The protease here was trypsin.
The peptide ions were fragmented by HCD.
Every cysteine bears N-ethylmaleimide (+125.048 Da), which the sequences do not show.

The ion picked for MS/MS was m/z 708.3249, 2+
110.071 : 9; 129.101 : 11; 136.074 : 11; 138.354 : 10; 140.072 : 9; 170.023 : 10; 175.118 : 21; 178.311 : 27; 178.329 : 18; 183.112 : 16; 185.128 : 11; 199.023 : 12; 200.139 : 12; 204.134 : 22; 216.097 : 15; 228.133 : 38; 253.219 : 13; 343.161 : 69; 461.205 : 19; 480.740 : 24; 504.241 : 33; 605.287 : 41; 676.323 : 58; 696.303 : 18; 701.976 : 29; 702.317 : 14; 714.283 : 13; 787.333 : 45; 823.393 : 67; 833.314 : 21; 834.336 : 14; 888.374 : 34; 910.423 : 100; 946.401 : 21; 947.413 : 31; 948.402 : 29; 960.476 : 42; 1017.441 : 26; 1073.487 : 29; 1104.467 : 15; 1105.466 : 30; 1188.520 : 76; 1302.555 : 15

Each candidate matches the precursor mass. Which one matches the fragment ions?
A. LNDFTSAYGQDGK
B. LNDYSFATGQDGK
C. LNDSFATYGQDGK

B: LNDYSFATGQDGK. b and y ions matched to peaks: 7 for A, 11 for B and 7 for C.

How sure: 99%
Ions assigned: y1-H2O (129.101); immonium Y (136.074); a2 (200.139); y2 (204.134); b2 (228.133); b3 (343.161); y5 (504.241); y6 (605.287); y7 (676.323); y8 (823.393); y9 (910.423); y10 (1073.487); y11 (1188.520); y12 (1302.555)